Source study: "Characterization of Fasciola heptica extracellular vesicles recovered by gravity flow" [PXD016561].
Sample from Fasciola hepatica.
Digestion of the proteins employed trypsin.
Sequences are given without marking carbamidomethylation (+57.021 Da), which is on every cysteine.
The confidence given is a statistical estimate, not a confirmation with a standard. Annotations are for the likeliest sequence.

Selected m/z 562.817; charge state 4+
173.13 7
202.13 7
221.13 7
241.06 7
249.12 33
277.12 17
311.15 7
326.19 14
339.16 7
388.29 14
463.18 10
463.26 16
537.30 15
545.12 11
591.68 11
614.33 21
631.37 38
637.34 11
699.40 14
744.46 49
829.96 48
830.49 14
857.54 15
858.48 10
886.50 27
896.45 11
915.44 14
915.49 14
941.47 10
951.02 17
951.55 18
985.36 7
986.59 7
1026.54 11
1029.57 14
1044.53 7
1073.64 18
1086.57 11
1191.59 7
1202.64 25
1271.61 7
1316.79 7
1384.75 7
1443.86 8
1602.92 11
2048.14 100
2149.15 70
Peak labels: 388.29: y(3)+, 631.37: y(5)+, 744.46: y(6)+, 857.54: y(7)+, 986.59: y(8)+, 1073.64: y(9)+, 1202.64: y(10)+, 1443.86: y(12)+, 829.96: y(15)++, 886.50: y(16)++, 951.02: y(17)++, 2048.14: y(18)+, 2149.15: y(19)+, 915.49: b(9)-H2O+, 1029.57: b(10)-NH3+, 173.13: a(2)+, 249.12: int(TF), 277.12: int(FE)
Interpretation: VTFEIGGTKIESEIIQDLKK (99%)
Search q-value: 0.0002
Protein's organism: Fasciola hepatica
Precursor neutral mass: 2247.239 Da
Order taken from the database: G6-T8, K9-I10, Q16-D17, L18-K20